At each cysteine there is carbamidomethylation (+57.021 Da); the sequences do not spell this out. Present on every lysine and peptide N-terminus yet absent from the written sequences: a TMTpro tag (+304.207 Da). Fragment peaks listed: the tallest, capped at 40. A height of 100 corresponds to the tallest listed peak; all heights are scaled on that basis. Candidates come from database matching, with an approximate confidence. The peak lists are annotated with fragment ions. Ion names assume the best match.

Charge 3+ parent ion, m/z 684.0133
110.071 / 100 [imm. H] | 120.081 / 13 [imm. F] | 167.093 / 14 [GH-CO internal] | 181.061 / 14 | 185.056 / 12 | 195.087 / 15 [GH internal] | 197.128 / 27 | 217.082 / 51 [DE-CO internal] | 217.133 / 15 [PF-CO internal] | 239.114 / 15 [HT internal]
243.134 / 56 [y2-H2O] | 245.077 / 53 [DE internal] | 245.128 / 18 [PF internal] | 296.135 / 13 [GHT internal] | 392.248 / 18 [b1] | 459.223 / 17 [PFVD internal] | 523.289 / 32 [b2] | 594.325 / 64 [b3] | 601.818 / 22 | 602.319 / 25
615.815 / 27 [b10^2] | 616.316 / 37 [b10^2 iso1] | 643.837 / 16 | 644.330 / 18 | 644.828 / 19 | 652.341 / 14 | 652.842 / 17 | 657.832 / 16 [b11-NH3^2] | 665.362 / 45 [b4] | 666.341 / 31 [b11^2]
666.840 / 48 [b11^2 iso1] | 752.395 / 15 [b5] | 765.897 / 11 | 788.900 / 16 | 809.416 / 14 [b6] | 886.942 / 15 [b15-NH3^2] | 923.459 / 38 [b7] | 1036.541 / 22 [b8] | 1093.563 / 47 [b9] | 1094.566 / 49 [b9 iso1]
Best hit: SMAASGNLGHTPFVDEL
Confidence in the match: very high
Other contenders: none
Molecular formula: C83[13C]7H141N21[15N]2O29S
Monoisotopic mass: 2049.0162 Da
Intensity explained: 81%
Protein match: Cytochrome b-c1 complex subunit 2, mitochondrial (UQCRC2, P22695)
Protein positions: 437-453
Precursor neutral mass: 2049.018 Da

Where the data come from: The biological source of the sample is Homo sapiens. Enzyme: trypsin. Peptide fragmentation: HCD.